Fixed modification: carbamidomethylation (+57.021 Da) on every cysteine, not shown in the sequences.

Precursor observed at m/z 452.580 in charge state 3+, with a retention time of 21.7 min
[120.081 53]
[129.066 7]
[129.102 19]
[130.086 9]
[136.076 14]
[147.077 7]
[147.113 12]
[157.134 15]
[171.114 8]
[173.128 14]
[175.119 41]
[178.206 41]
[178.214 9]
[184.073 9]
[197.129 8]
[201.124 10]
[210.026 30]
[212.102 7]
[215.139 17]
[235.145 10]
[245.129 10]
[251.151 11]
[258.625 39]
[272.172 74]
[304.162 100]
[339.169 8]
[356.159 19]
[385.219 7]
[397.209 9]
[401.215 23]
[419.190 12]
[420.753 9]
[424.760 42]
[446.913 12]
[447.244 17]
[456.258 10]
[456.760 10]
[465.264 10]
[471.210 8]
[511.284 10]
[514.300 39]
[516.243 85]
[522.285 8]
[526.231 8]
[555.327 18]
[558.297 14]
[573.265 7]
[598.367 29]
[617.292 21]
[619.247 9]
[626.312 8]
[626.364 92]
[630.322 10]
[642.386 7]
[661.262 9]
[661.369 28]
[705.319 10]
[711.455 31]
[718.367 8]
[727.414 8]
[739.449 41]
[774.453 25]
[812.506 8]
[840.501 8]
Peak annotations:
175.119 y1
304.162 y2
419.190 y3
516.243 y4
258.625 y4++
617.292 y5
385.219 b3
555.327 b5
626.364 b6
739.449 b7
840.501 b8
420.753 b8++
598.367 a6
711.455 a7
812.506 a8
Interpretation: LRDLGALTPDER (99%)
Modifications: none
Molecular formula: C57H98N18O20
Bond coverage: 8 of 11
Source protein: Putative ATP-dependent RNA helicase DHX57 (DHX57, Q6P158)
Position in protein: 1040-1051
Organism: Homo sapiens
Precursor neutral mass: 1354.718 Da
Stretches of unproven order: L1-D3, L4-G5

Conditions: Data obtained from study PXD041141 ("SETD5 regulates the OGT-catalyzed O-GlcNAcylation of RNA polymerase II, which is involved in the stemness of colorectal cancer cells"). Sample source (organism): Homo sapiens. For digestion, trypsin was used. MS2 spectra: HCD, acquired on Orbitrap Fusion Lumos.